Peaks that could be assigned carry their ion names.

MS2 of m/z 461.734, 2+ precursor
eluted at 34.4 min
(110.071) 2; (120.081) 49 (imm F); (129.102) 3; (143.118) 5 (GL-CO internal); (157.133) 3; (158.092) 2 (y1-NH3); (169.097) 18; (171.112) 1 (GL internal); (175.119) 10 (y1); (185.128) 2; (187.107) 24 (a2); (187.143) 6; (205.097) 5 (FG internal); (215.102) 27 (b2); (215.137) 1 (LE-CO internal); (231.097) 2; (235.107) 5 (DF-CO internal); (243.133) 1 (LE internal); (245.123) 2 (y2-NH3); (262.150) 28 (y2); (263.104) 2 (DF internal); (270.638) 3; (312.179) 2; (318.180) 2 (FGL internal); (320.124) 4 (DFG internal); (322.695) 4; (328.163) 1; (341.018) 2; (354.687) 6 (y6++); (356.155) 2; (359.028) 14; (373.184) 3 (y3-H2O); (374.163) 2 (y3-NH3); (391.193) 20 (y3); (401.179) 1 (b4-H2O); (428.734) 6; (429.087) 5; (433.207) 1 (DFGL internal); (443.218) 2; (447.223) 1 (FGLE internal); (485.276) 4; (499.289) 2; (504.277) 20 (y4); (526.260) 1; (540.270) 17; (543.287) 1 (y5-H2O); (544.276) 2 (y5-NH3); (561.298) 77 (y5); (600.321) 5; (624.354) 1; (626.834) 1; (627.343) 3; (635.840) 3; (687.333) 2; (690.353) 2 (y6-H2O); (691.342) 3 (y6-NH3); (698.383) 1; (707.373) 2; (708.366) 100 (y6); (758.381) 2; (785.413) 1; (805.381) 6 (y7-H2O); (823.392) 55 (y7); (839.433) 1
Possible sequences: {"VDFGLESR": "99%"}
Mods: none; Theoretical neutral mass: 921.4556 Da; Matched intensity: 79%; Order not shown by the fragments: none

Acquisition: The sample comes from Homo sapiens. The experiment used HCD for fragmentation.